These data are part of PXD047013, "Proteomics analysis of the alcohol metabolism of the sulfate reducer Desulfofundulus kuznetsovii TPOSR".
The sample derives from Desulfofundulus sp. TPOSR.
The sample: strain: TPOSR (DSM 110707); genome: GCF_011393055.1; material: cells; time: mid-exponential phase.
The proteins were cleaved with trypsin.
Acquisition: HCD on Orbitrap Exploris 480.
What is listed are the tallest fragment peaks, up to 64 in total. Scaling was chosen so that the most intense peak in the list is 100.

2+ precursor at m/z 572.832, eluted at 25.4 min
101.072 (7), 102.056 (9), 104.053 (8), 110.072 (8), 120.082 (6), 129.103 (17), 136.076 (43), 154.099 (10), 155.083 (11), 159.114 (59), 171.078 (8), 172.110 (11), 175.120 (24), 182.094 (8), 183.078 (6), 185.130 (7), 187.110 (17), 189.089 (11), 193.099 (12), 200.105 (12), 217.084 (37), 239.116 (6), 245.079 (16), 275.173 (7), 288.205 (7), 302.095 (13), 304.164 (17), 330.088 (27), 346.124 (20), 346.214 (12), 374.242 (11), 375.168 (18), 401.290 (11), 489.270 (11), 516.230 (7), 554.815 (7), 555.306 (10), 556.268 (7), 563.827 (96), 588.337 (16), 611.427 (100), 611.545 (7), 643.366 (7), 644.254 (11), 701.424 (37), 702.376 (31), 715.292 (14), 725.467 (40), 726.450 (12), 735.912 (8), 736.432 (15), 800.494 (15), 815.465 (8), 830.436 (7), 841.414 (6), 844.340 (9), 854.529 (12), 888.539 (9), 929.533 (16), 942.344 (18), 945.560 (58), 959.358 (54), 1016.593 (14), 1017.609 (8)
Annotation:
m/z 101.072: a1
m/z 136.076: Imm-Y
m/z 172.110: a2
m/z 175.120: y1
m/z 182.094: b2-H2O
m/z 183.078: b2-NH3
m/z 200.105: b2
m/z 239.116: b3-H2O
m/z 288.205: y2
m/z 375.168: internal-YNP
m/z 401.290: y3
m/z 516.230: b5-H2O
m/z 563.827: precursor-H2O^2
m/z 611.427: y5
m/z 725.467: y6
m/z 888.539: y7
m/z 945.560: y8
m/z 1016.593: y9
Leading candidate: QAGYNPILIR
Assignment confidence: almost certain, 99%
Alternatives: nothing close
Molecular formula: C52H85N15O14; Calculated mass: 1143.6400 Da; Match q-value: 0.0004; Peptide ends: one end was not made by the enzyme; Residues whose order the peaks leave open: P6-I7